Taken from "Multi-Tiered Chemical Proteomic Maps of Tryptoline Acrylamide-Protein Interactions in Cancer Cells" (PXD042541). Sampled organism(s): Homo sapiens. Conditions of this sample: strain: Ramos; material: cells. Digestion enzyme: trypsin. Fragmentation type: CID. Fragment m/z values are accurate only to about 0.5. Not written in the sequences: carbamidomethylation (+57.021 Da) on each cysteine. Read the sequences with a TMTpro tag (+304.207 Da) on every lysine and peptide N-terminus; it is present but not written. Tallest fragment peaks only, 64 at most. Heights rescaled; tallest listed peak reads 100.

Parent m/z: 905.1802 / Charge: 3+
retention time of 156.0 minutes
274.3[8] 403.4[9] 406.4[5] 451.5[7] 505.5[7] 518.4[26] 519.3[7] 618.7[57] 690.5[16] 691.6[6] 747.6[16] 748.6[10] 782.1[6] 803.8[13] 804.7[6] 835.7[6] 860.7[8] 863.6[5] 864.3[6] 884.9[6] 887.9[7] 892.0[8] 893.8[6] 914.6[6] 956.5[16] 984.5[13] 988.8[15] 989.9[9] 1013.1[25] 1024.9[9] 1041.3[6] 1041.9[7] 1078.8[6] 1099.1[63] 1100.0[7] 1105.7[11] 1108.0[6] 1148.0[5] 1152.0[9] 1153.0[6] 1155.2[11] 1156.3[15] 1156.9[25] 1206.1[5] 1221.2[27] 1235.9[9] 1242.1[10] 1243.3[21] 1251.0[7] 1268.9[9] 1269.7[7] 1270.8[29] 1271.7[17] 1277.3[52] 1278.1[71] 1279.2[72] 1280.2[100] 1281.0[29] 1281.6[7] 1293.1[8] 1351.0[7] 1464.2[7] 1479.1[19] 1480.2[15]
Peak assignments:
m/z 274.3: y2 +VR
m/z 403.4: y3 +E
m/z 518.4: y4 +D
m/z 690.5: y6 +GD
m/z 1235.9: y8 +KL
m/z 1351.0: y9 +D
m/z 782.1: y11 2+ +VL
m/z 863.6: y12 2+ +Y
m/z 984.5: y14 2+ +LQ
m/z 406.4: b1 +T
m/z 505.5: b2 +V
m/z 747.6: b4 +LE
m/z 860.7: b5 +L
m/z 988.8: b6 +Q
m/z 1152.0: b7 +Y
m/z 1251.0: b8 +V
m/z 1479.1: b10 +LD
m/z 956.5: b11 2+ +K
m/z 1041.3: b13 2+ +LG
m/z 1099.1: b14 2+ +D
m/z 1156.3: b15 2+ +D
m/z 618.7: b3 or y8 2+
m/z 519.3: y4 iso1
m/z 691.6: y6 iso1
m/z 748.6: b4 iso1
m/z 989.9: b6 iso1
m/z 1153.0: b7 iso1
m/z 1480.2: b10 iso1
Leading candidate: TVLELQYVLDKLGDDEVR
Confidence: 99%
Competing matches: none close
Modifications: only the fixed ones | Calculated monoisotopic mass: 2712.5195 Da | Precursor mass error: -0.3 ppm | Intensity explained: 38% | Bond coverage: 15 of 17 | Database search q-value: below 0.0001 | Protein's organism: Homo sapiens